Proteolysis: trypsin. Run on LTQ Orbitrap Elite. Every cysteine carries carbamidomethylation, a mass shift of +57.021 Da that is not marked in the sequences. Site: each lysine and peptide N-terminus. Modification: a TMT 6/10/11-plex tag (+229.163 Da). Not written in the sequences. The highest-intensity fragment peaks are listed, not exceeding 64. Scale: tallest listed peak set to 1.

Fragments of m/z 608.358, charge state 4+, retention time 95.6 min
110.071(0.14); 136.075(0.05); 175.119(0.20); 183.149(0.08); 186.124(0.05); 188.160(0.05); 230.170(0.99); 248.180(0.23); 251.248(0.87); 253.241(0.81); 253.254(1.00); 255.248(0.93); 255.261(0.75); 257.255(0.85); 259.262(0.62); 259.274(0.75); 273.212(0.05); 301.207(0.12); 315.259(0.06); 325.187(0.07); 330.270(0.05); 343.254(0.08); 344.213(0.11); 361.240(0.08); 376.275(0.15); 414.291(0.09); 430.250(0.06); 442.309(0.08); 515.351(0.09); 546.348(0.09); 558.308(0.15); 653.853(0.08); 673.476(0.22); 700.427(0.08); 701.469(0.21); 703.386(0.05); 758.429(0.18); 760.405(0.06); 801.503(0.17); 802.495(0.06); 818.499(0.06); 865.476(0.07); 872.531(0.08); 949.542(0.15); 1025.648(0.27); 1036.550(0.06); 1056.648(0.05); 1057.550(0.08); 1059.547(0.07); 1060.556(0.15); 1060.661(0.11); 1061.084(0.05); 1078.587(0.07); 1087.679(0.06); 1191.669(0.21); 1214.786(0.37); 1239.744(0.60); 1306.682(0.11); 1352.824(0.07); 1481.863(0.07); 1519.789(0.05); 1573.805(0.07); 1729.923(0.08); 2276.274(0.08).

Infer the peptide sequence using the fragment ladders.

The precursor's neutral mass is 2429.403 Da, given m/z 608.358 and charge 4+.

y ions in order from the C-terminus, measured from water plus a proton (19.018):
y1 175.119: +156.101 = R
y? 818.499: +643.380 = an open gap
y? 949.542: +131.043 = M
y? 1078.587: +129.045 = E
y? 1191.669: +113.082 = L/I
y? 1306.682: +115.013 = D
y? 1519.789: +213.107 = a gap, perhaps G + R, or N + V
y? 1729.923: +210.134 = a gap, perhaps L/I + P
The gap from the last y ion to the whole peptide (MH+) is 700.49, which corresponds to an open gap

From a start of one proton (1.007), the b ions read from the N-terminal end:
b1 344.213: +343.206 = N with the terminal +229.16
b2 701.469: +357.256 = K(+229.16)
b? 1025.648: +324.179 = an open gap
b? 1239.744: +214.096 = a gap, perhaps D + V
b? 1352.824: +113.080 = L/I
b? 1481.863: +129.039 = E

Between the cleavages of b 1025.648 and y 1519.789, by the precursor mass: 114.02 = N
Between the cleavages of b 1025.648 and y 1306.682, by the precursor mass: 99.09 = V

Result: NK[210.134]NVDLEM[643.380]R, incomplete where a mass is shown. Read L as L or I.

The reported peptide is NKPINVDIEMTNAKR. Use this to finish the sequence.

210.134 = PI (calculated 210.137)
643.380 = TNAK[+229.1629] (calculated 643.386)
Calculated mass 2429.403 Da; observed 2429.403 Da.

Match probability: 0.99
Fragment annotation: 175.119 y1, 230.170 tag ion, 325.187 internal-PIN, 344.213 b1, 515.351 y2-NH3, 653.853 y9^2, 673.476 a2, 700.427 y4-NH3, 701.469 b2, 703.386 y10^2, 760.405 y11^2, 818.499 y5, 865.476 y13^2, 949.542 y6, 1025.648 b5, 1078.587 y7, 1191.669 y8, 1239.744 b7, 1306.682 y9, 1352.824 b8, 1481.863 b9, 1519.789 y11, 1729.923 y13